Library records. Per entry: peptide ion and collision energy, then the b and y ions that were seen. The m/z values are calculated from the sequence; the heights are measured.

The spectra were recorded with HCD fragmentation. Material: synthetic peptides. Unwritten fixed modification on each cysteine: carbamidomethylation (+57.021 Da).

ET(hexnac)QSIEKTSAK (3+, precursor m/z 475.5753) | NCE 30
147.1128 43 y1
218.1499 18 y2
305.1819 21 y3
406.2296 34 y4
432.2453 18 y8^2
496.2746 37 y9^2
534.3246 32 y5
663.3672 77 y6
776.4512 44 y7
863.4833 100 y8
991.5419 21 y9

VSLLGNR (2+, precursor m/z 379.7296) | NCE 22
187.1077 45 b2
286.6794 23 y5^2
289.1619 1 y2
300.1918 17 b3
330.1954 4 y6^2
346.1833 83 y3
413.2758 5 b4
459.2674 84 y4
572.3515 100 y5
659.3835 96 y6

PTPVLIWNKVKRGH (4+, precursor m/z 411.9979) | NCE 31
156.0768 75 y1
199.1077 30 b2
213.0982 12 y2
296.1605 4 b3
298.6850 2 y5^2
342.1982 11 y8^3
362.7325 12 y6^2
369.1993 9 y3
379.8929 3 y9^3
395.2289 46 b4
419.7539 38 y7^2
482.9612 11 y12^3
497.2943 25 y4
508.3130 28 b5
512.7936 100 y8^2
569.3356 56 y9^2
596.3627 31 y5
621.3970 2 b6
625.8777 37 y10^2
675.4119 17 y11^2
724.4576 15 y6
838.5006 16 y7
1024.5800 6 y8

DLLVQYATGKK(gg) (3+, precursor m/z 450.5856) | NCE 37
229.1183 100 b2
261.1557 48 y1
342.2024 37 b3
389.2507 53 y2
441.2708 7 b4
446.2722 48 y3
547.3198 74 y4
618.3569 52 y5
781.4203 42 y6
909.4789 3 y7

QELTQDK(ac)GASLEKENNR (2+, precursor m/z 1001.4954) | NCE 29
175.1190 9 y1
258.1085 38 b2
371.1925 31 b3
403.2048 52 y3
472.2402 8 b4
532.2474 36 y4
644.3362 30 y11^2
660.3423 55 y5
701.8497 12 y12^2
715.3257 13 b6
765.8790 12 y13^2
789.3849 37 y6
816.4028 63 y14^2
872.9448 39 y15^2
902.4690 28 y7
937.4661 12 y16^2
989.5010 64 y8
1060.5382 31 y9
1117.5596 100 y10
1287.6652 68 y11
1402.6921 45 y12
1530.7507 19 y13
1631.7983 13 y14

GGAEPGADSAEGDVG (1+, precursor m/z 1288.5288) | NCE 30
315.1299 6 b4
469.2041 5 b6
540.2413 14 b7
634.2679 4 y7
655.2682 10 b8
742.3002 12 b9
813.3373 16 b10
942.3799 15 b11
974.4061 100 y11
1114.4283 12 b13
1213.4967 12 b14

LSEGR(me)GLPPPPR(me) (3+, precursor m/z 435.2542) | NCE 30
189.1346 9 y1
201.1234 5 b2
240.6501 17 y4^2
286.1874 3 y2
289.1765 23 y5^2
383.2401 20 y3
412.7349 3 b8^2
480.2929 46 y4
487.7983 15 y9^2
552.3196 39 y10^2
577.3456 33 y5
595.8356 100 y11^2
614.3256 15 b6
727.4097 25 b7
747.4512 2 y7

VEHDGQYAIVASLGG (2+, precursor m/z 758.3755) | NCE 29
133.0608 5 y2
246.1448 22 y3
333.1768 10 y4
366.1772 4 b3
404.2140 9 y5
415.1774 3 b7^2
450.6960 41 b8^2
503.2824 7 y6
507.2380 55 b9^2
538.2256 1 b5
556.7722 38 b10^2
592.2908 11 b11^2
635.8068 7 b12^2
666.2842 13 b6
829.3475 17 b7
900.3846 74 b8
1013.4687 100 b9
1112.5371 29 b10
1183.5742 16 b11
1270.6062 12 b12

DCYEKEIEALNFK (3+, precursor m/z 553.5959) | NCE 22
147.1128 1 y1
261.1577 1 y4^2
276.0649 30 b2
296.6763 3 y5^2
408.2242 8 y3
413.1578 4 b6^2
417.7396 3 y7^2
469.6998 6 b7^2
521.3082 13 y4
534.2211 10 b8^2
546.3084 8 y9^2
568.1708 4 b4
569.7397 4 b9^2
592.3453 35 y5
610.8297 17 y10^2
692.3614 100 y11^2
721.3879 45 y6
825.3083 29 b6
834.4720 4 y7
938.3924 9 b7

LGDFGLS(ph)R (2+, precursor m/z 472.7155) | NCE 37
171.1128 66 b2
175.1190 100 y1
286.1397 85 b3
512.2228 8 y4
831.3397 10 y7